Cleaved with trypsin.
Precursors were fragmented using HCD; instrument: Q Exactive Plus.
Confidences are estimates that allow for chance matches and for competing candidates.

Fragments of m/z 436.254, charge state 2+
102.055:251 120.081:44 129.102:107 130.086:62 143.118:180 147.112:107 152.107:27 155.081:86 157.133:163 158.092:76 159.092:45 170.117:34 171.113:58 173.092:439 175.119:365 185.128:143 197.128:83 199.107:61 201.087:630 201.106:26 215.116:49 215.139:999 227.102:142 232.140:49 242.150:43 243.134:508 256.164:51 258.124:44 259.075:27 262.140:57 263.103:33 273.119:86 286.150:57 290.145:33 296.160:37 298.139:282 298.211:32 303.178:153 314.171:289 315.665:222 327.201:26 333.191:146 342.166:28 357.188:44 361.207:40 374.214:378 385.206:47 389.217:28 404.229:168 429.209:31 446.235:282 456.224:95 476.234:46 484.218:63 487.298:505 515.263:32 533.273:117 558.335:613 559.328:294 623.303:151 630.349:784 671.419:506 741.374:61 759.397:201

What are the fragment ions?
[(175.12, "y1 +R"), (232.14, "y2 +G"), (303.18, "y3 +A"), (374.21, "y4 +A"), (487.30, "y5 +L"), (558.34, "y6 +A"), (671.42, "y7 +L"), (201.09, "b2 +AE"), (314.17, "b3 +L"), (385.21, "b4 +A"), (158.09, "y1-17"), (215.12, "y2-17"), (286.15, "y3-17"), (357.19, "y4-17"), (296.16, "b3-18"), (173.09, "a2"), (256.16, "int ALA"), (298.21, "int LAL"), (327.20, "int ALAA"), (102.06, "imm(E)")]

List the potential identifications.
AELALAAGR, 0.99